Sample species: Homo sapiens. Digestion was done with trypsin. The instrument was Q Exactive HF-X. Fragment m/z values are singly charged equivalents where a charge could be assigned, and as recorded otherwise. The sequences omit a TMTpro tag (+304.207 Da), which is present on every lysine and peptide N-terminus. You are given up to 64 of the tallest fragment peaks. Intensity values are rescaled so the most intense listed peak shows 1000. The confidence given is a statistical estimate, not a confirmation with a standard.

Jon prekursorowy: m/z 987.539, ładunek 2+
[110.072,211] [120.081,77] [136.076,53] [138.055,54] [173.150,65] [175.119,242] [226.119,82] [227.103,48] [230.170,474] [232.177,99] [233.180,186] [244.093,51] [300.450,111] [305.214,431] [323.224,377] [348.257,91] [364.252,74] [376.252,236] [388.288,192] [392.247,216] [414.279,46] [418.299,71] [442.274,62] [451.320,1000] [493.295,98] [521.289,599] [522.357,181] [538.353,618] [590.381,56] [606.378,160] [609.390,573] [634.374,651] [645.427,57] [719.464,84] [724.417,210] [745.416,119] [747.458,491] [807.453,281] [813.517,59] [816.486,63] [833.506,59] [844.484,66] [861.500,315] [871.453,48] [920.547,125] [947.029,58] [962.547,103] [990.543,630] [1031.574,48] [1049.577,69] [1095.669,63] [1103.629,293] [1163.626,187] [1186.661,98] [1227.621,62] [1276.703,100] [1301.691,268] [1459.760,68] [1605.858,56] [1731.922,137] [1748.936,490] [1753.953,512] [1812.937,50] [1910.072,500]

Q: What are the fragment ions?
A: y1+ +K at 451.32, y2+ +A at 522.36, y3+ +S at 609.39, y4+ +D at 724.42, y5+ +M[+15.9949] at 871.45, y8+ +NEL at 1227.62, b1+ +S at 392.25, b2+ +E at 521.29, b3+ +L at 634.37, b4+ +L at 747.46, b5+ +N at 861.50, b6+ +E at 990.54, b7+ +L at 1103.63, y5-CH4SO+ at 807.45, y7-CH4SO+ at 1049.58, y8-CH4SO+ at 1163.63, y9-CH4SO+ at 1276.70, b8-CH4SO+ at 1186.66, b9-CH4SO+ at 1301.69, b11-CH4SO+ at 1459.76, a1+ at 364.25, a2+ at 493.30, a3+ at 606.38, a4+ at 719.46, a5+ at 833.51, a6+ at 962.55, internal NE at 244.09, whole tag at 305.21

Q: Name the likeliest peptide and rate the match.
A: SELLNELM[+15.9949]DSAK
Match confidence: firm, 99%
Lower-ranked matches: none